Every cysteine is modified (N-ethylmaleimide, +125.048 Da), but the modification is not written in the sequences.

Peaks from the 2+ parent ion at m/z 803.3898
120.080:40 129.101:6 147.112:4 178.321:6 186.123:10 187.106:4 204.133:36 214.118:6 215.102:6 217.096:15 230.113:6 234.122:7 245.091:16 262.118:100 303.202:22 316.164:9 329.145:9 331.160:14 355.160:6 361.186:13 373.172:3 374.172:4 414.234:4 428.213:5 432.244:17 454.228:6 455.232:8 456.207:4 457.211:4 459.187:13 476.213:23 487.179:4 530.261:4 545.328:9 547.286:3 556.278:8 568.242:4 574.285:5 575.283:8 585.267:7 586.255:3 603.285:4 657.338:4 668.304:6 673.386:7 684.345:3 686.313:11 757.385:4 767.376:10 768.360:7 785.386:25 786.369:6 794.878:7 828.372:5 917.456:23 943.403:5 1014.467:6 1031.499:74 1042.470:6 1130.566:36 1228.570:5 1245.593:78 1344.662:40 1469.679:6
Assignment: FNVDVNDEQLEVGK
Conf.: 0.99
Matched intensity: 74%; Bonds covered: 11 of 13; Organism: Rhodotorula toruloides; Order not fixed by the main ion series: F1-N2, D7-E8
Ions assigned:
- 147.11: y_1
- 204.13: y_2
- 303.20: y_3
- 432.24: y_4
- 545.33: y_5
- 673.39: y_6
- 917.46: y_8
- 1031.50: y_9
- 1130.57: y_10
- 1245.59: y_11
- 1344.66: y_12
- 262.12: b_2
- 361.19: b_3
- 476.21: b_4
- 575.28: b_5
- 129.10: y_1-H2O
- 186.12: y_2-H2O
- 187.11: y_2-NH3
- 414.23: y_4-H2O
- 1014.47: y_9-NH3
- 1228.57: y_11-NH3
- 245.09: b_2-NH3
- 459.19: b_4-NH3
- 234.12: a_2
- 547.29: a_5
- 794.88: precursor-NH3++
- 214.12: internal-NV
- 215.10: internal-VD
- 329.15: internal-NVD
- 428.21: internal-NVDV
- 487.18: internal-NDEQ
- 120.08: imm. F

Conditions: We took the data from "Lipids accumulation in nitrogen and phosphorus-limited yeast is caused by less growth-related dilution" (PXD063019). Species in the dataset: Yarrowia lipolytica and Rhodotorula toruloides. Cryomilled cells lysed in SDS, reduced, NEM-alkylated, methanol-chloroform precipitated, UPS2 spiked, LysC/trypsin digested, medium-pH reverse-phase fractionated into 24 fractions; label-free DDA on nLC-1200 with Orbitrap Fusion Lumos, 90-min gradient. Conditions of this sample: strain: IFO0880; material: cells; method: label-free data-dependent acquisition, Orbitrap Fusion Lumos. The proteins had been digested by trypsin. The experiment used HCD for fragmentation.